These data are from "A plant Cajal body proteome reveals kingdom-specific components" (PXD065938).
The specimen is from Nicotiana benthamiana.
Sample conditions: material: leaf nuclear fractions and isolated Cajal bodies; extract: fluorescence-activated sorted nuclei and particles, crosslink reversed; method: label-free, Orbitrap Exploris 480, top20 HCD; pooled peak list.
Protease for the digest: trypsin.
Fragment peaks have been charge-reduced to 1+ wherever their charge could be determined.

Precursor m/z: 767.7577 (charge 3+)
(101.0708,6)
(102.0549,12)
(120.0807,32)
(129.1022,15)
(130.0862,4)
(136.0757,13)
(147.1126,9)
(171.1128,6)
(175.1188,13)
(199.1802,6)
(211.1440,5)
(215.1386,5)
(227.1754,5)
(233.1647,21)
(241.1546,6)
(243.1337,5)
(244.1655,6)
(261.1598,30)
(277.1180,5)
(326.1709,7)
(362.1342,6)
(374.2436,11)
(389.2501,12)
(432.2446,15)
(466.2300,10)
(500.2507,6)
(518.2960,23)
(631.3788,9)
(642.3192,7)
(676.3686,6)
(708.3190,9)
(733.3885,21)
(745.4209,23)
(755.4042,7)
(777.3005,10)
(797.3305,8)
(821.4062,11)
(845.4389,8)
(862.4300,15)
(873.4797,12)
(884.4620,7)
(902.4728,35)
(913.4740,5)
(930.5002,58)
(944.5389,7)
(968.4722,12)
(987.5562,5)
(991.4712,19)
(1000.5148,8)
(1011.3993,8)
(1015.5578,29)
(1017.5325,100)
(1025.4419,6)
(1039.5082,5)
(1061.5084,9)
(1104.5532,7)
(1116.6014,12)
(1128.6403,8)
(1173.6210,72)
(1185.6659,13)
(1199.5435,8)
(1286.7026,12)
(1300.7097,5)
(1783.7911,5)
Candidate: FLIAGSQAGGLIGVSGQNIETLR (confident, 99%)
PTMs: none
Calculated mass: 2300.2488 Da
Mass error: +1.1 ppm
Matched intensity: 66%
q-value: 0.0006
Precursor neutral mass: 2300.251 Da
Order not shown by the fragments: F1-L2, A4-G10, T21-L22
Matched peaks:
- 101.07: imm Q
- 102.05: imm E
- 120.08: imm F
- 171.11: GL internal
- 175.12: y1
- 199.18: LI-CO internal
- 215.14: TL internal
- 227.18: LI internal
- 233.16: a2
- 243.13: IE internal
- 261.16: b2
- 374.24: b3
- 389.25: y3
- 518.30: y4
- 631.38: y5
- 745.42: y6
- 873.48: y7
- 884.46: b10-H2O
- 902.47: b10
- 913.47: y8-NH3
- 930.50: y8
- 987.56: a11
- 1000.51: y9-NH3
- 1015.56: b11
- 1017.53: y9
- 1116.60: y10
- 1128.64: b12
- 1173.62: y11
- 1185.67: b13
- 1286.70: y12